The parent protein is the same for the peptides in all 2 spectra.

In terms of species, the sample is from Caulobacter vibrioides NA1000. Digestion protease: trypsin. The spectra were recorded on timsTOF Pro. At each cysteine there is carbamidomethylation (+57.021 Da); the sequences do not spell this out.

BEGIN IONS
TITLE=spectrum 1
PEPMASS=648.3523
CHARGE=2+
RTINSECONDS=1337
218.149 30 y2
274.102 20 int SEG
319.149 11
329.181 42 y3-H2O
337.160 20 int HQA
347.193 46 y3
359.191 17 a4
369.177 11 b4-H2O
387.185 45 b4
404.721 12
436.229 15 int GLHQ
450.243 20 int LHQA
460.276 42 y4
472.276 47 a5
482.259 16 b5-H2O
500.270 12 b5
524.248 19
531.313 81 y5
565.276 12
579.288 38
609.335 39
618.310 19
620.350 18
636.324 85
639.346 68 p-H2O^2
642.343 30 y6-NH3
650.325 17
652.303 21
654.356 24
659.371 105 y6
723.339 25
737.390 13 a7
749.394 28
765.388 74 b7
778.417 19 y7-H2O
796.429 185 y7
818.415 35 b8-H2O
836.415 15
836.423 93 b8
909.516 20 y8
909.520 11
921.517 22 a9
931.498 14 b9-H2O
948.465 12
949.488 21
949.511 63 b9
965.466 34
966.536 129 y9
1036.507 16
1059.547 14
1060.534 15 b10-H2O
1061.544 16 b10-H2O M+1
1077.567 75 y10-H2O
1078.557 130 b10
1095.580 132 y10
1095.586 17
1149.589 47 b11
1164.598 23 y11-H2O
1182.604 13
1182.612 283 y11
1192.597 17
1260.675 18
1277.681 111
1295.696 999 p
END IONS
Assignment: LSEGLHQAIEAK - 99%

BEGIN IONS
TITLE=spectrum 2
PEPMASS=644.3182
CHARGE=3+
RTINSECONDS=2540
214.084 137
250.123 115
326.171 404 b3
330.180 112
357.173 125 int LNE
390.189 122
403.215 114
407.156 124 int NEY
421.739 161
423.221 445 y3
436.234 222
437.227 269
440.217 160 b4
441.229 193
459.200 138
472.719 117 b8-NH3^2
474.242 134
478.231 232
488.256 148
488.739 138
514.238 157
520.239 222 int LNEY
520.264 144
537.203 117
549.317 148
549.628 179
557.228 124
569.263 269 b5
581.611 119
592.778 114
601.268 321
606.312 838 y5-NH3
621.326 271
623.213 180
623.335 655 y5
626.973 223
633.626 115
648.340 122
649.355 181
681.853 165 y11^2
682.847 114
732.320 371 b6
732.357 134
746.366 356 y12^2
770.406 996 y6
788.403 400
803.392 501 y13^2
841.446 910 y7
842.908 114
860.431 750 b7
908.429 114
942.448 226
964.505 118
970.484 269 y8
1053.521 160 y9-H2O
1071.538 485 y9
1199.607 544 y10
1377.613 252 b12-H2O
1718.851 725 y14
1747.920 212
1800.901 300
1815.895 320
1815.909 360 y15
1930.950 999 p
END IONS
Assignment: DPLNEYKTEAFSLFEK - 99%

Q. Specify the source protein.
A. Protein translocase subunit SecA (secA, B8H392).

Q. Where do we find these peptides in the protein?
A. LSEGLHQAIEAK (339-350), DPLNEYKTEAFSLFEK (809-824).

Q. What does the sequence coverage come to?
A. They cover 3% of the protein, 28 of its 923 residues.